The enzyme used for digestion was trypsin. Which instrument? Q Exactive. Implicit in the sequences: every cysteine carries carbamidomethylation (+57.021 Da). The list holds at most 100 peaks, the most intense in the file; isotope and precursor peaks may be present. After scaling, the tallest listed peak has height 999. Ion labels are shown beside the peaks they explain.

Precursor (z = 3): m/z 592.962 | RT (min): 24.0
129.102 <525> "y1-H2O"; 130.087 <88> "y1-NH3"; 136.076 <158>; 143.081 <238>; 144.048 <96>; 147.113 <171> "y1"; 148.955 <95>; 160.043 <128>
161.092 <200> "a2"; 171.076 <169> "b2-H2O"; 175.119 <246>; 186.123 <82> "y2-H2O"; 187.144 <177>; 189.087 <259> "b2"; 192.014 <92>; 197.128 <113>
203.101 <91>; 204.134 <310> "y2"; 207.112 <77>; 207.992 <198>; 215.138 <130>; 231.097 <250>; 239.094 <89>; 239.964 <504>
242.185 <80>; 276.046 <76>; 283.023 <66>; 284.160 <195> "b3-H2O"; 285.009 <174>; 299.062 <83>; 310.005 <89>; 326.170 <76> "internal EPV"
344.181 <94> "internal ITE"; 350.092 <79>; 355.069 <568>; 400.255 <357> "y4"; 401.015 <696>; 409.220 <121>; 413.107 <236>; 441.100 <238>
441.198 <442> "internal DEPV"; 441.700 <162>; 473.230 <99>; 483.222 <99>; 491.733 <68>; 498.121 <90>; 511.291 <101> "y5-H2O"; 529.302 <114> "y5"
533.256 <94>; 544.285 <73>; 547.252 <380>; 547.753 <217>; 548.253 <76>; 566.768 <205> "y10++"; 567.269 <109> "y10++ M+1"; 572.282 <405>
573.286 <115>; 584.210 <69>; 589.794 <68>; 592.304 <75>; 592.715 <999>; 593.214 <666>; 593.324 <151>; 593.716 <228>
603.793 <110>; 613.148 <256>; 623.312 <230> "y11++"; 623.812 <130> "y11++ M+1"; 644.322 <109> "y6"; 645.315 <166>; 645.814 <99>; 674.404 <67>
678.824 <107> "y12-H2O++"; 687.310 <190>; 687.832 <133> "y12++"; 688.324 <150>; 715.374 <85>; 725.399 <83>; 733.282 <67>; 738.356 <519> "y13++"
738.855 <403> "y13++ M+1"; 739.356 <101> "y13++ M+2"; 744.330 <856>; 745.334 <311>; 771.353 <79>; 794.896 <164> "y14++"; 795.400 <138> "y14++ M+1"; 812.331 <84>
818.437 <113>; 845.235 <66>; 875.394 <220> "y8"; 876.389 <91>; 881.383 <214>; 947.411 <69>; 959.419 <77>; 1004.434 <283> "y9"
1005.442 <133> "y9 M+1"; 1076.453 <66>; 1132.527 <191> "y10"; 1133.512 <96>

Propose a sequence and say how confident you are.
  STITEIKECADEPVGK	99%